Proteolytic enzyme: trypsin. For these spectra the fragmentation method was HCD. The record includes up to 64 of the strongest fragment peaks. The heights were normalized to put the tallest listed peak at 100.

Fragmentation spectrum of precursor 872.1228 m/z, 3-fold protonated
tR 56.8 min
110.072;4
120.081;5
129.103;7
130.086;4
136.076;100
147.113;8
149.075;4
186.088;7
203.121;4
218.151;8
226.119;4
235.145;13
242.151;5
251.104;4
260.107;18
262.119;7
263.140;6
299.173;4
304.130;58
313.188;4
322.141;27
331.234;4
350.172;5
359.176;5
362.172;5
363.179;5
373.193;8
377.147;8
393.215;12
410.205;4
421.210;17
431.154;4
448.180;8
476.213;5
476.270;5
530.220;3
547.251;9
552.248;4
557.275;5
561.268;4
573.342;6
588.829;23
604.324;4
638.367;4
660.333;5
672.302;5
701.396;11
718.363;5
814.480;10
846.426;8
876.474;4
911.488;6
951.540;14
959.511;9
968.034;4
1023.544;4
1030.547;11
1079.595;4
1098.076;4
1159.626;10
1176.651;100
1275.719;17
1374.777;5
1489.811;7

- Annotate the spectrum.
  y1 = 147.113, y2 = 218.151, y3 = 331.234, y5 = 573.342, y6 = 701.396, y7 = 814.480, y8 = 951.540, y8²⁺ = 476.270, y9 = 1079.595, y10 = 1176.651, y10²⁺ = 588.829, y11 = 1275.719, y11²⁺ = 638.367, y12 = 1374.777, y13 = 1489.811, y16²⁺ = 911.488, y17²⁺ = 968.034, b3 = 322.141, b4 = 421.210, b5 = 552.248, y1-H2O = 129.103, y1-NH3 = 130.086, y10-NH3 = 1159.626, y17-NH3²⁺ = 959.511, y18-NH3²⁺ = 1023.544, b3-H2O = 304.130, b8-H2O = 846.426, a4 = 393.215, int(AN) = 186.088, int(PQ) = 226.119, int(YV-CO) = 235.145, int(QL) = 242.151, int(SY) = 251.104, int(MQ) = 260.107, int(NF) = 262.119, int(YV) = 263.140, int(LAN) = 299.173, int(QLA) = 313.188, int(SYV) = 350.172, int(VMQ) = 359.176, int(FDV) = 362.172, int(PQH) = 363.179, int(MQL) = 373.193, int(NFD) = 377.147, int(NFDV) = 476.213, int(PQHIQ) = 604.324, int(PQHIQN) = 718.363, imm H = 110.072, imm F = 120.081, imm Y = 136.076

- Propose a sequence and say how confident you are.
  1) ASYVMQLANFDVVPQHIQNQLAK - almost certain, 99%

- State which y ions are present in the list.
  y1, y2, y3, y5, y6, y7, y8, y9, y10, y11, y12, y13, y16 and y17.

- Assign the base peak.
  You are looking at imm Y at m/z 136.076, which corresponds to the immonium ion of tyrosine.

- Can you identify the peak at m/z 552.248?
  Ion: b5. m/z: 552.248. Corresponds to the first 5 residues (ASYVM), charge 1+.

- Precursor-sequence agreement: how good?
  Error in ppm: +3.5 (calculated m/z 872.1197).